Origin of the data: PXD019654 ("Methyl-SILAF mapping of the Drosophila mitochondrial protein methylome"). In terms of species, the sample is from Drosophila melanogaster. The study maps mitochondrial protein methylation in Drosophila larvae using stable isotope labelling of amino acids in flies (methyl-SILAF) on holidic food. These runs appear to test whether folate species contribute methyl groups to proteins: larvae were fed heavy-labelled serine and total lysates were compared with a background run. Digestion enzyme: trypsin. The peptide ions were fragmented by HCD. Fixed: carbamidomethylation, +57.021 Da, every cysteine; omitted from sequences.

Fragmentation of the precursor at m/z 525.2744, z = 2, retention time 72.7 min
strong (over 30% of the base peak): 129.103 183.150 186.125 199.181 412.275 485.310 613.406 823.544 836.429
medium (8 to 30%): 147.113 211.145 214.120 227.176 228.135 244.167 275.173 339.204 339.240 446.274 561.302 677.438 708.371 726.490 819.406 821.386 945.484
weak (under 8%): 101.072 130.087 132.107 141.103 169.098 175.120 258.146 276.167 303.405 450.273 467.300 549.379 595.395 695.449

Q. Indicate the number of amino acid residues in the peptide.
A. Length: 9 residues.

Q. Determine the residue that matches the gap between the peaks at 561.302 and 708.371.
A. The peaks are 147.069 apart, matching phenylalanine (F) with residue mass 147.068.

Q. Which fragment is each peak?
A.
175.120 y1 +R
276.167 y2 +T
446.274 y4 +AV
561.302 y5 +D
708.371 y6 +F
836.429 y7 +Q
214.120 b2 +NV
819.406 y7-17
186.125 a2
101.072 Q immonium

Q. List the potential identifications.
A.
* NVQFDAVTR [very strong]

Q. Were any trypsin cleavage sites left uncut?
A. Missed cleavages: none.

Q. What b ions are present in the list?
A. b2.

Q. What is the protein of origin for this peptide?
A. Small ribosomal subunit protein uS2m (mRpS2, Q8MSS7), residues 159 to 167.

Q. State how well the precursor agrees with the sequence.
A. Theoretical m/z 525.2724; mass error +3.9 ppm.